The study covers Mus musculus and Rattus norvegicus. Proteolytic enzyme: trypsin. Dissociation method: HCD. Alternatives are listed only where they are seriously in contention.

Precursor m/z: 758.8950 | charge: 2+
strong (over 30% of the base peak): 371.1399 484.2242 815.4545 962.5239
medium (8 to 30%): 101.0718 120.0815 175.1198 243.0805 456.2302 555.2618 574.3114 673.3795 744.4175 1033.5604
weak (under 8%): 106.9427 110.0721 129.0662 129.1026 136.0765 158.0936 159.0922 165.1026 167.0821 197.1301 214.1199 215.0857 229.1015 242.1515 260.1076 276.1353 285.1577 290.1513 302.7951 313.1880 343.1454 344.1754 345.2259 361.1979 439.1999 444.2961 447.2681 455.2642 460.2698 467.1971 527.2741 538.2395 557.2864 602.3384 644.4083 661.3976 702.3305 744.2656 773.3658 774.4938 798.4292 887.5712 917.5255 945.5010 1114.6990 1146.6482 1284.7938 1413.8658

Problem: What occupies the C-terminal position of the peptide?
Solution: Arginine, i.e. R.

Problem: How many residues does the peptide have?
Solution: The peptide is 13 residues long.

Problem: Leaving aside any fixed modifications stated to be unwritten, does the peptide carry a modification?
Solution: Yes. Reportable: cyclisation to pyroglutamate on the N-terminus.

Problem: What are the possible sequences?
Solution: [Gln->pyro-Glu]-QMQLAFAAVNVWR
Confidence in the match: confident

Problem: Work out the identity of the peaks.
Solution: imm(Q) at 101.0718 | imm(F) at 120.0815 | y1-NH3 at 158.0936 | imm(W) at 159.0922 | y1 at 175.1198 | int VN at 214.1199 | a2 at 215.0857 | int QL at 242.1515 | b2 at 243.0805 | int MQ at 260.1076 | int AVN at 285.1577 | int AFA at 290.1513 | int QLA at 313.1880 | a3 at 343.1454 | y2-NH3 at 344.1754 | y2 at 361.1979 | b3 at 371.1399 | a4 at 456.2302 | y3 at 460.2698 | b4-NH3 at 467.1971 | b4 at 484.2242 | b5-NH3 at 538.2395 | b5 at 555.2618 | y4-NH3 at 557.2864 | y4 at 574.3114 | y5 at 673.3795 | b6 at 702.3305 | y6 at 744.4175 | b7 at 773.3658 | y7-NH3 at 798.4292 | y7 at 815.4545 | y8-NH3 at 945.5010 | y8 at 962.5239 | y9 at 1033.5604 | y10 at 1146.6482

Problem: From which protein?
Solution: Glutamate receptor ionotropic, NMDA 1 (Grin1, P35438, Mus musculus), residues 847 to 859; it is shared, with other genes numbering 1.

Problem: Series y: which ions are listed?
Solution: y1, y2, y3, y4, y5, y6, y7, y8, y9 and y10.

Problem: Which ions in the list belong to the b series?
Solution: b2, b3, b4, b5, b6 and b7.